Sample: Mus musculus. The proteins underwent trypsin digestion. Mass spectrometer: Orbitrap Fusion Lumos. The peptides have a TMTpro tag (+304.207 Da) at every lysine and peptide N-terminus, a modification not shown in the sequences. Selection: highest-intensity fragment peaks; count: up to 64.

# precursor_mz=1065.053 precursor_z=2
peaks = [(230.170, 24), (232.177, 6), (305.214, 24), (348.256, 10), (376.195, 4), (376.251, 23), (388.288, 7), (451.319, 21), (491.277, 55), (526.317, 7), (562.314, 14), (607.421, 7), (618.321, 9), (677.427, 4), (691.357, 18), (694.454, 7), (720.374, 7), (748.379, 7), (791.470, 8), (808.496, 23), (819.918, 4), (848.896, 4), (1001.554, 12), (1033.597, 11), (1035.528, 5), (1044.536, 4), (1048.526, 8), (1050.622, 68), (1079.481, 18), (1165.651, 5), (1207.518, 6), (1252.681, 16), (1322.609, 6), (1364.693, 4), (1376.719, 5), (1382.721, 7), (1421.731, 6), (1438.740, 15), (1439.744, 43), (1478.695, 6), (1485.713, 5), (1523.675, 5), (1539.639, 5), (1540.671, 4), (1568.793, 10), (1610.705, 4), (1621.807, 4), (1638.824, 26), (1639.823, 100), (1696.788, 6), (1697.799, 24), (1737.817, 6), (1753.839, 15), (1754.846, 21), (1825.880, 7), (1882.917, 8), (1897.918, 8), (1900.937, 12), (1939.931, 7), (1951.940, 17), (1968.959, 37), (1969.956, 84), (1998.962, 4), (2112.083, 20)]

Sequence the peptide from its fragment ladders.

Given a precursor m/z of 1065.053 and a charge of 2+, the neutral mass equals 2128.091 Da.

Reading from the C-terminal end, the y series starts at water plus a proton (19.018):
y1 451.319: +432.301 = K(+304.21)
y2 607.421: +156.102 = R
y3 694.454: +87.033 = S
y4 808.496: +114.042 = N
y6 1050.622: +242.126 = a gap that could be E + L/I
y7 1165.651: +115.029 = D
y8 1252.681: +87.030 = S
y10 1438.740: +186.059 = a gap that could be A + D, or E + G
y12 1638.824: +200.084 = a gap that could be A + E
y13 1753.839: +115.015 = D
Subtracting the last y ion from MH+: 375.26 = A with the terminal +304.21

b series (read from the N-terminus; start 1.007, a proton):
b1 376.251: +375.244 = A with the terminal +304.21
b2 491.277: +115.026 = D
b3 562.314: +71.037 = A
b4 691.357: +129.043 = E
b5 748.379: +57.022 = G
b ion 1079.481: +331.102 = a stretch of undetermined residues

From b 748.379, y 1252.681 and the neutral mass: 129.05 = E

These steps get as far as ADAEGESD<242.126>NSRK, leaving the gaps open.

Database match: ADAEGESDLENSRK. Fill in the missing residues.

The gap of 242.126 is LE, calculated 242.127.
Calculated mass 2128.089 Da; observed 2128.091 Da.

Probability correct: 99%
Annotated peaks: 451.32 y1; 607.42 y2; 694.45 y3; 808.50 y4; 1050.62 y6; 1165.65 y7; 1252.68 y8; 1438.74 y10; 1638.82 y12; 819.92 y12²⁺; 1753.84 y13; 376.25 b1; 491.28 b2; 562.31 b3; 691.36 b4; 748.38 b5; 1079.48 b8; 677.43 y3-NH3; 791.47 y4-NH3; 1033.60 y6-NH3; 1364.69 y9-NH3; 1621.81 y12-NH3; 348.26 a1; 305.21 whole tag; 1754.85 y13+i